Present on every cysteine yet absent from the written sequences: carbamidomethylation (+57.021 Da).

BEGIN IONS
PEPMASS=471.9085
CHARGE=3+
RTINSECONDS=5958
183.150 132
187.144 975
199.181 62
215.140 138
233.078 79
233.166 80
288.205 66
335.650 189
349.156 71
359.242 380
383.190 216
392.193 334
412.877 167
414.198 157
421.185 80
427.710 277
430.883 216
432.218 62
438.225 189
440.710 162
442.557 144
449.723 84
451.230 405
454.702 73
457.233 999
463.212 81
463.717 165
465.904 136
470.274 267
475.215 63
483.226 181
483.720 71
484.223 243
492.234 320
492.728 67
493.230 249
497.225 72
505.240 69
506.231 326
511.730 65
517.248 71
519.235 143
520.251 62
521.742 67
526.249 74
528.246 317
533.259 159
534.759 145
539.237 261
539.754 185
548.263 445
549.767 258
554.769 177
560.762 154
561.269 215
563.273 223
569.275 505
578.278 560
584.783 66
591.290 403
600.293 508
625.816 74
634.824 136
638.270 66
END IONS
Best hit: unknown
Observed mass: 1412.704 Da

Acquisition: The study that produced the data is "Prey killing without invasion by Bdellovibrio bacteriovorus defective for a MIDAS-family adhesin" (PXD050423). The sample: organism: Escherichia coli prey with Bdellovibrio bacteriovorus predator; strain: B. bacteriovorus HD100 Δbd0875 on E. coli S17-1; material: empty bdelloplasts enriched by Percoll gradient; genotype: predator deletion of bd0875 (MIDAS adhesin). Cleaved with trypsin. Instrument: Q Exactive, HCD.